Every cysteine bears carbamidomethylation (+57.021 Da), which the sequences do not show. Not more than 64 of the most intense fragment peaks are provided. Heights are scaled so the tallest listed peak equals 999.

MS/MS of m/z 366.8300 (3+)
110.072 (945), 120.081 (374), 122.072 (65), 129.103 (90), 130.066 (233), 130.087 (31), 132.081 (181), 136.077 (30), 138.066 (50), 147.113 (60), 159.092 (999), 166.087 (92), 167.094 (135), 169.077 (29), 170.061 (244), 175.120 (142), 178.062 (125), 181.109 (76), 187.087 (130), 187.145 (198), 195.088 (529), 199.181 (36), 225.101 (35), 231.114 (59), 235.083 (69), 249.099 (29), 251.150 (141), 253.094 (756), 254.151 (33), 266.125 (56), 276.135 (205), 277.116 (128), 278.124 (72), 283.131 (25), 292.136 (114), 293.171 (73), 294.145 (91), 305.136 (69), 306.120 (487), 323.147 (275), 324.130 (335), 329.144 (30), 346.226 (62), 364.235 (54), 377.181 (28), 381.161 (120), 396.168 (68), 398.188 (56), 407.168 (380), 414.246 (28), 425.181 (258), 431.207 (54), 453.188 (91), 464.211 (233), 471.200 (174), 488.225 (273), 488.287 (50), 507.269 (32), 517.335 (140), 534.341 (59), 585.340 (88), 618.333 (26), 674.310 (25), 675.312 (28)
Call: HDATWGHQF
Est. probability: 0.99
Not ruled out: none found
Chemical formula: C50H63N15O14; Intensity explained: 66%; Bond coverage: 7 of 8; From protein: DDB1- and CUL4-associated factor 15 (DCAF15, Q66K64); Taxon: Homo sapiens; Precursor neutral mass: 1097.468 Da; Order not fixed by the main ion series: H1-D2
Fragment assignments: Imm-W (159.09), Imm-H (110.07), b2 (253.09), int(GH) (195.09), b3-H2O (306.12), b4-H2O (407.17), Imm-F (120.08), b3 (324.13), int(GHQ) (323.15), y4 (488.23), b4 (425.18), y2-H2O (276.14), y4-NH3 (471.20), int(GH-CO) (167.09), y2-NH3 (277.12), y1 (166.09), y2 (294.15), b2-H2O (235.08), int(HQ) (266.13), y3 (431.21), a2 (225.10), y5-NH3++ (329.14), y5 (674.31)

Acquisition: Source organism: Homo sapiens. Dissociation method: HCD.